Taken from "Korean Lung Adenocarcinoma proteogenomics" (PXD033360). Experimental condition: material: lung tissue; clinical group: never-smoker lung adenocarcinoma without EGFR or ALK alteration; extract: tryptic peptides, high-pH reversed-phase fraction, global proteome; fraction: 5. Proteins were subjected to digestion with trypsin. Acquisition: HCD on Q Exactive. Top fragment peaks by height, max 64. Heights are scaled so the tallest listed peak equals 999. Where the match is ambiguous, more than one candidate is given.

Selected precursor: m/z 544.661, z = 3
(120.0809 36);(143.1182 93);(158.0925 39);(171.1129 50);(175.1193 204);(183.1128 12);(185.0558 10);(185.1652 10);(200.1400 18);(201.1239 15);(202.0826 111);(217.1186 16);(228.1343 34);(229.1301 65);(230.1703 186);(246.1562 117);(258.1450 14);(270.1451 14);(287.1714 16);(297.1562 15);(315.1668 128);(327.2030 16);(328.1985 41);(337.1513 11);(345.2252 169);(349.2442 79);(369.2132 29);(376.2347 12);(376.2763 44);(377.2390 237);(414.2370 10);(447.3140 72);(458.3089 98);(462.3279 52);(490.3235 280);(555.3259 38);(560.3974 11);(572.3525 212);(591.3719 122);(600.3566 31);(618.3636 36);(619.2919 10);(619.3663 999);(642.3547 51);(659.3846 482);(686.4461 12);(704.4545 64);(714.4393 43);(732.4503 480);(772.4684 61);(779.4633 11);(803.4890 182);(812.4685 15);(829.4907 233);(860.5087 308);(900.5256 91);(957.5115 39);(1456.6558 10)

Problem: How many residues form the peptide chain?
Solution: Length: 13 residues.

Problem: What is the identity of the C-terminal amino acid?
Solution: That is arginine (R).

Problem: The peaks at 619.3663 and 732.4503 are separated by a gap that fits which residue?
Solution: The distance between the peaks is 113.0840, which fits the residue mass of leucine or isoleucine (L/I), 113.0841.

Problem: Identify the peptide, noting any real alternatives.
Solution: [TMT6plex]-FLELAGLSNLVAR, probability 0.99

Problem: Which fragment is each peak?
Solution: imm F 120.0809, internal GL-28 143.1182, y1-17 158.0925, internal GL 171.1129, y1 175.1193, internal LS-18 183.1128, internal NL-28 200.1400, internal LS 201.1239, internal SN 202.0826, internal NL 228.1343, y2-17 229.1301, whole tag 230.1703, y2 246.1562, internal GLS 258.1450, internal LSN-18 297.1562, internal LSN 315.1668, internal NLV 327.2030, y3-17 328.1985, y3 345.2252, a1 349.2442, b1 377.2390, internal SNLV 414.2370, y4 458.3089, a2 462.3279, b2 490.3235, y5-17 555.3259, y5 572.3525, a3 591.3719, b3 619.3663, y6-17 642.3547, y6 659.3846, a4 704.4545, b4-18 714.4393, b4 732.4503, y7 772.4684, b5 803.4890, y8-17 812.4685, y8 829.4907, b6 860.5087, y9 900.5256

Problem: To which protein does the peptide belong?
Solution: Lysosomal cobalamin transporter ABCD4 (ABCD4, O14678), residues 496 to 508.

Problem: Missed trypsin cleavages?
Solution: Zero.

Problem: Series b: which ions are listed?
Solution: b1, b2, b3, b4, b5 and b6.